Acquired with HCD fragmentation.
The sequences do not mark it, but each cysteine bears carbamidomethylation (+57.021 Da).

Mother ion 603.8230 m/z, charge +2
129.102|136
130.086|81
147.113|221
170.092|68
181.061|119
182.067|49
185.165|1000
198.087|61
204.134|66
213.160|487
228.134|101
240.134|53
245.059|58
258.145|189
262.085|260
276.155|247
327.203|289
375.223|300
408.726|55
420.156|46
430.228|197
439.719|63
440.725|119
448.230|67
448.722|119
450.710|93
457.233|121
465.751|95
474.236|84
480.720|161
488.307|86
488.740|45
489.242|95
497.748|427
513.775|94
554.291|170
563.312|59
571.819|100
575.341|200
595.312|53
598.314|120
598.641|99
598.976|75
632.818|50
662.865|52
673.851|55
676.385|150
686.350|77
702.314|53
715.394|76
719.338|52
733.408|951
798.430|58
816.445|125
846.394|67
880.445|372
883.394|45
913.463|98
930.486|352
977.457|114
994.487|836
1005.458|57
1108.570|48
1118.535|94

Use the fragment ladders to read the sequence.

Precursor m/z 603.8230, charge 2+, neutral mass 1205.631 Da.

y series, C-terminal end first, starting from the mass of water plus a proton (19.018):
y1 147.113: +128.095 = K
y2 276.155: +129.042 = E
y3 375.223: +99.068 = V
y4 488.307: +113.084 = L/I
y5 575.341: +87.034 = S
y6 676.385: +101.044 = T
y7 733.408: +57.023 = G
y8 880.445: +147.037 = M(+15.99)
y9 994.487: +114.042 = N
Final y -> MH+: 212.15 = a gap (could be L/I + V, in either order)

b ladder, starting at 1.007 for a proton, read from the N-terminus:
b2 213.160: +212.153 = a gap (could be L/I + V, in either order)
b3 327.203: +114.043 = N
b4 474.236: +147.033 = M(+15.99)
b? 719.338: +245.102 = a gap (could be M + N, in either order)

These singly charged ions give only part of the sequence: (212.153 Da)NM[Oxidation]GTSLVEK. Any L could be I.

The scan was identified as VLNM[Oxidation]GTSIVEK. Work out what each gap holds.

VL accounts for the 212.153 gap (calc. 212.152).
Peptide mass: 1205.633 Da (calculated).

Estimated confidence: confident, 99%
Identified fragments:
a2: 185.17
y7: 733.41
y9: 994.49
b2: 213.16
y9(2+): 497.75
y8: 880.45
y9-CH4SO: 930.49
y3: 375.22
b3: 327.20
internal NM[Oxidation]: 262.09
y2: 276.16
y1: 147.11
y5: 575.34
y2-H2O: 258.15
y10(2+): 554.29
y6: 676.39
y1-H2O: 129.10
y8-CH4SO: 816.45
y8(2+): 440.73
y9-NH3: 977.46
internal LN: 228.13
y9-CH4SO(2+): 465.75
y4: 488.31
b4: 474.24
y1-NH3: 130.09
y7-H2O: 715.39
y8-CH4SO(2+): 408.73
b7-NH3: 702.31
precursor-NH3(2+): 595.31
b7: 719.34
internal NM[Oxidation]GT: 420.16
y9-H2O(2+): 488.74